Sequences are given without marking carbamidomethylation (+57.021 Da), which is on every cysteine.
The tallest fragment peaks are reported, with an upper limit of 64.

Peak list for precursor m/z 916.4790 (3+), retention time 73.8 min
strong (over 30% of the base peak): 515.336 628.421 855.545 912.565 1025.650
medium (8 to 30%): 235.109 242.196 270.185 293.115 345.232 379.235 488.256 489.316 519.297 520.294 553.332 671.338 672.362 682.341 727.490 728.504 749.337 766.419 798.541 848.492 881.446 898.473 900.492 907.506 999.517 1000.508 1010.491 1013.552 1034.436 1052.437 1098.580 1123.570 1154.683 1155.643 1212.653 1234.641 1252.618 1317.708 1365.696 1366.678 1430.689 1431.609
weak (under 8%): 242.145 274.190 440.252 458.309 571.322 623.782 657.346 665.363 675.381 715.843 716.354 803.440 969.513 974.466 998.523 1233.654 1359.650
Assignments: 274.190 -> y2; 379.235 -> int PPLA; 458.309 -> y4; 515.336 -> y5; 628.421 -> y6; 727.490 -> y7; 749.337 -> b7; 848.492 -> y17^2+; 855.545 -> y9; 912.565 -> y10; 1025.650 -> y11; 1034.436 -> b10-H2O; 1052.437 -> b10; 1154.683 -> y12
Rank 1: VDFSGGWSDTPPLAYELGGAVLGLAVR
How sure: 90%
Modifications: none; Formula: C126H191N31O38; Calculated mass: 2746.3966 Da; Backbone bonds with an ion: 11 of 26; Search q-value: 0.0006; Source protein: L-fucose kinase (FCSK, Q8N0W3); Position in protein: 715-741; Neutral mass: 2746.415 Da; Order not fixed by the main ion series: V1-W7, S8-T10, P11-Y15, G19-A20, L24-A25, V26-R27

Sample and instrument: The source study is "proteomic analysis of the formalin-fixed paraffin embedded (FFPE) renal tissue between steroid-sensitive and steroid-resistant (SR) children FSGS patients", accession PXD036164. The sample was sourced from Homo sapiens. Recorded for this sample: material: kidney biopsy, formalin-fixed paraffin-embedded; clinical group: focal segmental glomerulosclerosis (children). Digestion: trypsin. Instrument = Q Exactive HF; fragmentation = HCD.